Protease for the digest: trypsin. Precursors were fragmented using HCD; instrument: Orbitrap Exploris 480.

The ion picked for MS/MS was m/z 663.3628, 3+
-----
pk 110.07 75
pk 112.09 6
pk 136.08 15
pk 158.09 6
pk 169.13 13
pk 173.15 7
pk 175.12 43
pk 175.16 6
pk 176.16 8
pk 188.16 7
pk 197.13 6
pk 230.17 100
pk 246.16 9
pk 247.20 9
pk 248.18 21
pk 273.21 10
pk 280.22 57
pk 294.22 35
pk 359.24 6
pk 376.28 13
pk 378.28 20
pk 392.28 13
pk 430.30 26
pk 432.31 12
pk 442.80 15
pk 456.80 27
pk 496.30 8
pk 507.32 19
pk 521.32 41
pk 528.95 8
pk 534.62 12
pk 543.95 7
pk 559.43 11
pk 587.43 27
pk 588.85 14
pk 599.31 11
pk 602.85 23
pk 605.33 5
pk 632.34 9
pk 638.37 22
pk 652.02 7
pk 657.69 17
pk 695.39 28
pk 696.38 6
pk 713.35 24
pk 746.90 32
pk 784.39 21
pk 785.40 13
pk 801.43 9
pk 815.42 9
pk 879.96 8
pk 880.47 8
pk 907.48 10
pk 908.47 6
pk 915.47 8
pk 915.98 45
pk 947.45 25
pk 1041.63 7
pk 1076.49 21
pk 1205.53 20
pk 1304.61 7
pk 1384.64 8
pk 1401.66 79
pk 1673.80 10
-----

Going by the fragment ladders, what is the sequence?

The precursor has m/z 663.3628 and charge 3+, which gives a neutral mass of 1987.067 Da.

y ions: C-terminus first, starting mass water plus a proton (19.018):
y1 175.12: +156.10 = R
y2 246.16: +71.04 = A
y3 359.24: +113.08 = L/I
y4 496.30: +137.06 = H
y5 599.31: +103.01 = C
y6 713.35: +114.04 = N
y7 784.39: +71.04 = A
y8 947.45: +163.06 = Y
y9 1076.49: +129.04 = E
y10 1205.53: +129.04 = E
y11 1304.61: +99.08 = V
y12 1401.66: +97.05 = P
From the final y ion to the whole peptide (MH+): 586.41 = K(+229.16) with the terminal +229.16

Series: b; read from: N-terminus; start: a proton (1.007):
b1 587.43: +586.42 = K(+229.16) with the terminal +229.16
b 1041.63: +454.20 = an open gap

Match = (tmt)-K(tmt)PVEEYANCHLAR, mass (calc.) = 1987.072 Da. The mass differences alone cannot distinguish L from I.

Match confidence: secure
Marked peaks: 110.07 imm H; 112.09 imm R-NH3; 136.08 imm Y; 158.09 y1-NH3; 169.13 int PV-CO; 175.12 y1; 197.13 int PV; 230.17 intact tag; 246.16 y2; 294.22 b1(2+); 359.24 y3; 392.28 b3(2+); 456.80 b4(2+); 496.30 y4; 521.32 b5(2+); 559.43 a1; 587.43 b1; 599.31 y5; 602.85 b6(2+); 638.37 b7(2+); 657.69 prec-NH3(3+); 695.39 b8(2+); 713.35 y6; 746.90 b9(2+); 784.39 y7; 815.42 b10(2+); 907.48 b12(2+); 947.45 y8; 1041.63 b5; 1076.49 y9; 1205.53 y10; 1304.61 y11; 1384.64 y12-NH3; 1401.66 y12